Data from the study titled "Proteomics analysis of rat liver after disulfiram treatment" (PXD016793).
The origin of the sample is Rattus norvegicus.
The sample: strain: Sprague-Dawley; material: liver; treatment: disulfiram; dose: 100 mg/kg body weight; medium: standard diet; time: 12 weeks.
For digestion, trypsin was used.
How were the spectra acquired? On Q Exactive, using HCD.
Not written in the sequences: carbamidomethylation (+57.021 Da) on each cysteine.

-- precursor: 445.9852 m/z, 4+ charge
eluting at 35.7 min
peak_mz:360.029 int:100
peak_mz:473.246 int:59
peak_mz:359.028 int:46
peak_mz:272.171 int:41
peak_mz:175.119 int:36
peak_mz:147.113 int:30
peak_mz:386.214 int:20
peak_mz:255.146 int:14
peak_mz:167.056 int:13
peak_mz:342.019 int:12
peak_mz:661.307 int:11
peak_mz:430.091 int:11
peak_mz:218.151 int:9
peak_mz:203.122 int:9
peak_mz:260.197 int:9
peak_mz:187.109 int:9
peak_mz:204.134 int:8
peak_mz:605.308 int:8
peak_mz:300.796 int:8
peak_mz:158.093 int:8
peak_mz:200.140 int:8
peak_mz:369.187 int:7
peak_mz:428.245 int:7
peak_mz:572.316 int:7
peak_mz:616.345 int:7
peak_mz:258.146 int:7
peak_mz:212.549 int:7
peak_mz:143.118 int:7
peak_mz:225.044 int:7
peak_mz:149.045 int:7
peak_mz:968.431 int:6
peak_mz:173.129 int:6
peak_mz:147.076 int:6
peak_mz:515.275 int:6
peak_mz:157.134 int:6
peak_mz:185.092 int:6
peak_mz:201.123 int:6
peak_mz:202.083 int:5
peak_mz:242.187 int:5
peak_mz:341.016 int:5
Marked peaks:
158.093 y(1)-NH3
175.119 y(1)
242.187 b(2)
255.146 y(2)-NH3
272.171 y(2)
369.187 y(3)-NH3
386.214 y(3)
473.246 y(4)
572.316 y(5)
605.308 b(10)++
Best match: KIKEHEESLDVSNPR
P(correct): 0.90
Next best: none
Calculated monoisotopic mass: 1779.9115 Da
Bond coverage: 6 of 14
Measured neutral mass: 1779.912 Da
Stretches of unproven order: K1-I2, K3-D10